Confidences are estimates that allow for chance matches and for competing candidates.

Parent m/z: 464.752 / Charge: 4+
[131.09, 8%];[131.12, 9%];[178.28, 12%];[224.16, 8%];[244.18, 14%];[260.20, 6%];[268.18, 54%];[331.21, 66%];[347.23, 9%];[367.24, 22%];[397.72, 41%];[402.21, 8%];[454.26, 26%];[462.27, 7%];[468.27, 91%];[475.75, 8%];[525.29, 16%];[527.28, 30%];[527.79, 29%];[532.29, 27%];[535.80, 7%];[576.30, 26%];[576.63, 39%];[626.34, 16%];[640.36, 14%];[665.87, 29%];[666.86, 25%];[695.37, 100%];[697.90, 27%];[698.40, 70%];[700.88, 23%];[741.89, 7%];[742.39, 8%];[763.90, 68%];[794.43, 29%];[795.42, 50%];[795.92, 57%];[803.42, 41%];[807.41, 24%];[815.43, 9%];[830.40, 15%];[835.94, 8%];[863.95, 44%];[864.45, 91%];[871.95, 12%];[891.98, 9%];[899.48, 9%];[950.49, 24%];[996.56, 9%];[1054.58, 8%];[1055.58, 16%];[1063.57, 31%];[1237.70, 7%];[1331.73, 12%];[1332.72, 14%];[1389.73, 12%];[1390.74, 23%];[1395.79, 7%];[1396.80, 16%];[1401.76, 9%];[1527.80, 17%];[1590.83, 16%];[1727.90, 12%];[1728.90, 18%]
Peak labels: 260.20 y2 +LK, 347.23 y3 +S, 131.09 z1 +K, 244.18 z2 +L, 331.21 z3 +S, 468.27 z4 +H, 525.29 z5 +G, 626.34 z6 +T, 794.43 z8 +AP, 397.72 z8^2+, 454.26 z9^2+ +I, 1054.58 z10 +F, 527.79 z10^2+, 665.87 z12^2+ +LY, 795.42 z14^2+ +VC[+57.0215], 131.12 c1 +I, 268.18 c2 +H, 367.24 c3 +V, 527.28 c4 +C[+57.0215], 640.36 c5 +L, 803.42 c6 +Y, 402.21 c6^2+, 950.49 c7 +F, 475.75 c7^2+, 1063.57 c8 +I, 532.29 c8^2+, 1332.72 c11 +APT, 666.86 c11^2+, 1389.73 c12 +G, 695.37 c12^2+, 763.90 c13^2+ +H, 807.41 c14^2+ +S, 863.95 c15^2+ +L, 1055.58 z10+H, 1331.73 z12+H, 1590.83 z14+H, 1727.90 z15+H, 795.92 z14^2+ 13C, 1728.90 z15+H 13C
Candidate sequences:
* IHVC[+57.0215]LYFIAPTGHSLK, 99%
PTMs: carbamidomethylation on C4
Matched intensity: 70%
Taxon: Mus musculus
Order not fixed by the main ion series: A9-P10

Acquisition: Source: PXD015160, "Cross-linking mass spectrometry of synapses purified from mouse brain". Taxonomy: Mus musculus. Experimental condition: material: hippocampal synaptosomes; treatment: DSSO cross-linking. Enzyme: trypsin. Spectra were acquired by ETD fragmentation; the instrument was LTQ Orbitrap.